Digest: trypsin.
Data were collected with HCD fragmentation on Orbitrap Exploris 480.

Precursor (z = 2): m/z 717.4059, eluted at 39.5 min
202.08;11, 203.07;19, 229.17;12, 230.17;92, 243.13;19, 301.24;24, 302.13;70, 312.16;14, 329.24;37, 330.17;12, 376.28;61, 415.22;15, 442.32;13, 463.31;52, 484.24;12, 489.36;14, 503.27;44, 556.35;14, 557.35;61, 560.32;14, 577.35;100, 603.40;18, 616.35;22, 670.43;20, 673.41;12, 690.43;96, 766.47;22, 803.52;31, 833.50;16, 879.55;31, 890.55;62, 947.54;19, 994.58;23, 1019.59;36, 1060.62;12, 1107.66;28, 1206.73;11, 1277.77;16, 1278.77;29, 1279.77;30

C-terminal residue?
Lysine, written K.

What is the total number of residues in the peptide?
The peptide has 11 residues.

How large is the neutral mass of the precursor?
Neutral mass = 2 × (m/z − 1.00728) = 1432.797 Da.

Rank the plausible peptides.
1. SDVLESLLNSK(+229.16) (confidence 99%)

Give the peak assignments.
376.28,y1
463.31,y2
577.35,y3
690.43,y4
803.52,y5
890.55,y6
1019.59,y7
203.07,b2
302.13,b3
415.22,b4
560.32,y3-NH3
673.41,y4-NH3
243.13,internal LE
312.16,internal LES-H2O
330.17,internal LES
230.17,intact tag

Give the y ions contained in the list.
y1, y2, y3, y4, y5, y6 and y7.

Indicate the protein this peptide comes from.
Uncharacterized protein (EG352_09730, A0A1Z3W3N2, Chryseobacterium indologenes), residues 55 to 65; it is shared, with other genes numbering 1.

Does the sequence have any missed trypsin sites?
No missed cleavages.